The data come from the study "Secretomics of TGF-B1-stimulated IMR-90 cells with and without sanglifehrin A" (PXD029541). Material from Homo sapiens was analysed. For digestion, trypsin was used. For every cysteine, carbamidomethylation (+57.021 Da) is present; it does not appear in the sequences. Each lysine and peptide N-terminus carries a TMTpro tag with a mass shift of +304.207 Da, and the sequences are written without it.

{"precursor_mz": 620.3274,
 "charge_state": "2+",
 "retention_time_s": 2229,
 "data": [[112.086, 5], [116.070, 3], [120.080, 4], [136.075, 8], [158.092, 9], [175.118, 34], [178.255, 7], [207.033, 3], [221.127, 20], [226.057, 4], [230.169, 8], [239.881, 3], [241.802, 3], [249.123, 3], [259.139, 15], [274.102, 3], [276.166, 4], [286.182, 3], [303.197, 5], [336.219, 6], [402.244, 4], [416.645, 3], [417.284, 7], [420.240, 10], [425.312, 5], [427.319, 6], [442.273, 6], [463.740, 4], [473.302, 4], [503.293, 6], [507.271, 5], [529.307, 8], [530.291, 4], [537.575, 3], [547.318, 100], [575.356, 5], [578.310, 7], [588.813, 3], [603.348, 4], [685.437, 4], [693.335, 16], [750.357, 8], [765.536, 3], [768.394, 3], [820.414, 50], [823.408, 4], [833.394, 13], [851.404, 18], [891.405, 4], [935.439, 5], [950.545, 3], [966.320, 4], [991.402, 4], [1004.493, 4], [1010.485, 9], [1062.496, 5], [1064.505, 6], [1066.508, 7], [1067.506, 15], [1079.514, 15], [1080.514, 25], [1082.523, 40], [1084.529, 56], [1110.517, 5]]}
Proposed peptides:
1. DSADGTITR, 99%
Molecular formula: C44[13C]7H87N13[15N]2O20
Mass error: -2.0 ppm
Explained intensity: 46%
Bonds covered: 8 of 8
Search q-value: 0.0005
Organism: Homo sapiens
Observed mass: 1238.640 Da
Peak annotations:
175.118	y_1
276.166	y_2
547.318	y_5
820.414	y_8
420.240	b_1
507.271	b_2
578.310	b_3
693.335	b_4
750.357	b_5
851.404	b_6
158.092	y_1-NH3
259.139	y_2-NH3
529.307	y_5-H2O
530.291	y_5-NH3
833.394	b_6-H2O
823.408	a_6
274.102	SAD internal
112.086	imm. R-NH3